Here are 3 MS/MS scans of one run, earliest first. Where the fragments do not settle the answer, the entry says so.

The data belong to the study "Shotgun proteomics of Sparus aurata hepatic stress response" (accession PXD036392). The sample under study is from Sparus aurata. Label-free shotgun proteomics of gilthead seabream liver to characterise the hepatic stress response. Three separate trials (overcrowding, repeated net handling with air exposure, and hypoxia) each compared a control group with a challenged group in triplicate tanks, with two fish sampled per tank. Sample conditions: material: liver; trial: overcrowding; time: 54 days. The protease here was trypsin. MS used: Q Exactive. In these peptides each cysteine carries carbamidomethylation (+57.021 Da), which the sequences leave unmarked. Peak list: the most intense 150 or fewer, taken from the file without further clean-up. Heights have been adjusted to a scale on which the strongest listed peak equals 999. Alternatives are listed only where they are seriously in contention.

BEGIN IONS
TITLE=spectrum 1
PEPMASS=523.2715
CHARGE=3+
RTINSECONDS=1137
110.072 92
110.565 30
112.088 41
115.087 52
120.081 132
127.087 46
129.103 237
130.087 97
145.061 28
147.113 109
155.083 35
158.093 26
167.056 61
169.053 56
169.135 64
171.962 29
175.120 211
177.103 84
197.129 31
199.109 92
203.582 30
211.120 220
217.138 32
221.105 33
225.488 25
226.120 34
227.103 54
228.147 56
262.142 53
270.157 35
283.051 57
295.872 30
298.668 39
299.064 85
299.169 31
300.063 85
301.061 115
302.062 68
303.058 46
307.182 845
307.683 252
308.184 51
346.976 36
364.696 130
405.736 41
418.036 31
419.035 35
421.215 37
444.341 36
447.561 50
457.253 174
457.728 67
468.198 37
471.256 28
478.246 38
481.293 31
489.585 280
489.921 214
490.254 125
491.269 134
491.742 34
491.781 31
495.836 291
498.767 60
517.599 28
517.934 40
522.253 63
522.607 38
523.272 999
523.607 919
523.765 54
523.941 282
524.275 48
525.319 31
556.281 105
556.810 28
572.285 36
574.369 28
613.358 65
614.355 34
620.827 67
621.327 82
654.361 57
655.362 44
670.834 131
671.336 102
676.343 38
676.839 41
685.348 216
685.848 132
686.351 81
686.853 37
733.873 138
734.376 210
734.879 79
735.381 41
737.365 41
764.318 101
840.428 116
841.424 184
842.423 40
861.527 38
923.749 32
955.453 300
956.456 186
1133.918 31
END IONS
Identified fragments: 112.088 imm. R-NH3; 158.093 y1-NH3; 175.120 y1; 211.120 b2-NH3; 228.147 b2; 270.157 y4-NH3++; 298.668 y5-NH3++; 299.169 y5-NH3++ isotope; 307.182 y5++; 307.683 y5++ isotope; 308.184 y5++ 2nd isotope; 364.696 y6++; 447.561 y12+++; 457.728 y8++; 517.599 precursor-NH3+++; 517.934 precursor-NH3+++ isotope; 523.272 precursor+++; 523.607 precursor+++ isotope; 523.941 precursor+++ 2nd isotope; 524.275 precursor+++ 3rd isotope; 525.319 b5; 613.358 y5; 654.361 b6; 655.362 b6 isotope; 670.834 y12++; 671.336 y12++ isotope; 840.428 b8; 955.453 b9; 956.456 b9 isotope
Best candidate: ARPTVEADDGPQRR
Estimated confidence: very likely
Close rivals: -
Calculated mass: 1566.7863 Da

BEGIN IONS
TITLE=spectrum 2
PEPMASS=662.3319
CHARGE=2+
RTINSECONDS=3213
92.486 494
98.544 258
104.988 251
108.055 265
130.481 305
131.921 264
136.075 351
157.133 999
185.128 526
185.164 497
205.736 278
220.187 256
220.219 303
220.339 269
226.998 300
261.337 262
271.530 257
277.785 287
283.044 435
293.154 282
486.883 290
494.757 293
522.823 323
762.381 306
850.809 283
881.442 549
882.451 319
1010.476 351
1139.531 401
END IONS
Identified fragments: 136.075 imm. Y; 157.133 a2; 185.128 b2; 881.442 y7; 882.451 y7 isotope; 1010.476 y8; 1139.531 y9
Best candidate: ALEESYQNLTR
Estimated confidence: very likely
Close rivals: -
Calculated mass: 1322.6466 Da

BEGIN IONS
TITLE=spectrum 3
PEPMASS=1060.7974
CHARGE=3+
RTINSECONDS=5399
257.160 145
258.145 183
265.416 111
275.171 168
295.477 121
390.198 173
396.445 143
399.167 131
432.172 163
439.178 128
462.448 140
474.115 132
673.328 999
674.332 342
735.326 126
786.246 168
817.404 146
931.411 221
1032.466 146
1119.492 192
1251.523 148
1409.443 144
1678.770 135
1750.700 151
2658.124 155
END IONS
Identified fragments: 257.160 y2-H2O; 258.145 y2-NH3; 275.171 y2; 390.198 y3; 399.167 internal PWD; 432.172 internal SNTE; 673.328 y5; 674.332 y5 isotope; 931.411 y7; 1032.466 y8; 1119.492 y9
Best candidate: ISNTEVSESAAPVENGDTEMSTEEPWDQK
Estimated confidence: toss-up
Close rivals: -